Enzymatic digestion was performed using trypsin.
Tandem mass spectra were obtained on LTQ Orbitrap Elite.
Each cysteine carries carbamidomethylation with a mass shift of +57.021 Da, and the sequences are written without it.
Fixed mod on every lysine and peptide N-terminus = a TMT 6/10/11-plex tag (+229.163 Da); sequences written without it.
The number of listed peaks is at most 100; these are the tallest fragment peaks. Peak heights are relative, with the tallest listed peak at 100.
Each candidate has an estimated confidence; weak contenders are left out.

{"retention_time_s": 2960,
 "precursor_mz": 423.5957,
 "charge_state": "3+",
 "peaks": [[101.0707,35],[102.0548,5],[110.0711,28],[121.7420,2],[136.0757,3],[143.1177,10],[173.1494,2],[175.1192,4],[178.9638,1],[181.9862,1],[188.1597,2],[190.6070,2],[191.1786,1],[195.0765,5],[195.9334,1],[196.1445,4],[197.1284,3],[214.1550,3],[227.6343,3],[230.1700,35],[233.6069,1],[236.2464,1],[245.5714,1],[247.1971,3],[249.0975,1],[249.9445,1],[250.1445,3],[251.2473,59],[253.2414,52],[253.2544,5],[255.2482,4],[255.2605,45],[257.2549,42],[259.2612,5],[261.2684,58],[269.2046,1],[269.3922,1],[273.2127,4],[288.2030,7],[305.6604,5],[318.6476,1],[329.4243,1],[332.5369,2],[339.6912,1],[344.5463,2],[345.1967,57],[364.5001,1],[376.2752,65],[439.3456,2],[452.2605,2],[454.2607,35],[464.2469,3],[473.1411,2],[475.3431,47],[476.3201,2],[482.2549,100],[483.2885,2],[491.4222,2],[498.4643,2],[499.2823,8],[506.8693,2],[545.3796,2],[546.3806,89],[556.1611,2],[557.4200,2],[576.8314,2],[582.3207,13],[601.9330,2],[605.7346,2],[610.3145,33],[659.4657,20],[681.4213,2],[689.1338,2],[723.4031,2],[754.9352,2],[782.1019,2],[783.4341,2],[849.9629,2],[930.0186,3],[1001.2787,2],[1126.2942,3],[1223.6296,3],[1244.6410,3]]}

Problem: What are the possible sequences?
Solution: DHQIAVK 99%

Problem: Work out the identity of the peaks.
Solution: 376.28 (y1+); 475.34 (y2+); 546.38 (y3+); 659.47 (y4+); 345.20 (b1+); 482.25 (b2+); 610.31 (b3+); 305.66 (b3++); 723.40 (b4+); 464.25 (b2-H2O+); 454.26 (a2+); 582.32 (a3+); 101.07 (imm. Q); 110.07 (imm. H); 230.17 (cleaved tag)

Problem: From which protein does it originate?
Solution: BEACH-type PH domain-containing protein (MGAL_10B016791, A0A8B6HF22), residues 1712 to 1718; it is shared, with other genes numbering 1.

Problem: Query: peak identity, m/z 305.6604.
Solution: m/z 305.6604, ion b3++, the first 3 residues (DHQ), charge 2+.